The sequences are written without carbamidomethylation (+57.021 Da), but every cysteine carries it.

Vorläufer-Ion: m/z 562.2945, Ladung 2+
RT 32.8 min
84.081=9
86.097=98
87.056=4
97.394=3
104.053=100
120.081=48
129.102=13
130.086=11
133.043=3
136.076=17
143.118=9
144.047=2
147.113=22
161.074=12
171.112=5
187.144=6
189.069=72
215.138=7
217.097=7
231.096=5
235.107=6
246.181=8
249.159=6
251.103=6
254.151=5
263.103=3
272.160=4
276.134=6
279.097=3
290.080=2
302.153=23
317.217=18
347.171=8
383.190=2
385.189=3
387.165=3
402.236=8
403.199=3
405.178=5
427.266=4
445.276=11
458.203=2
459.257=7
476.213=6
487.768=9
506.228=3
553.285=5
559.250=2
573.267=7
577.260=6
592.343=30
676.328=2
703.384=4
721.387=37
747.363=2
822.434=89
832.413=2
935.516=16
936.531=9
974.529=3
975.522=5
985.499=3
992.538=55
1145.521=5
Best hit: MGLTEFQAVK 0.99
Modifications: none
Precursor mass error: +0.1 ppm
Share of listed intensity explained: 86%
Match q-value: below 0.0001
Source protein: arginine kinase (NEZAVI_LOCUS9930, A0A9P0HFA5)
Residues: 331-340
Observed mass: 1122.574 Da
Matched peaks:
  147.113 y1
  246.181 y2
  317.217 y3
  445.276 y4
  592.343 y5
  721.387 y6
  822.434 y7
  935.516 y8
  992.538 y9
  189.069 b2
  302.153 b3
  403.199 b4
  129.102 y1-H2O
  130.086 y1-NH3
  427.266 y4-H2O
  459.257 y8-H2O²⁺
  974.529 y9-H2O
  487.768 y9-H2O²⁺
  385.189 b4-H2O
  161.074 a2
  553.285 precursor-H2O²⁺
  143.118 internal-GL-CO
  171.112 internal-GL
  187.144 internal-LT-CO
  215.138 internal-LT
  231.096 internal-TE
  254.151 internal-GLT-H2O
  272.160 internal-GLT
  276.134 internal-FQ
  347.171 internal-FQA
  387.165 internal-EFQ-H2O
  405.178 internal-EFQ
  476.213 internal-EFQA
  84.081 immonium K-NH3
  86.097 immonium L/I
  104.053 immonium M
  120.081 immonium F

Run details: Source species: Nezara viridula. Sample details: material: salivary glands; sex and stage: mature female; extract: soluble protein extract, trypsin digest. Protein digestion was performed with trypsin. Mass spectrometer used: Q Exactive Plus.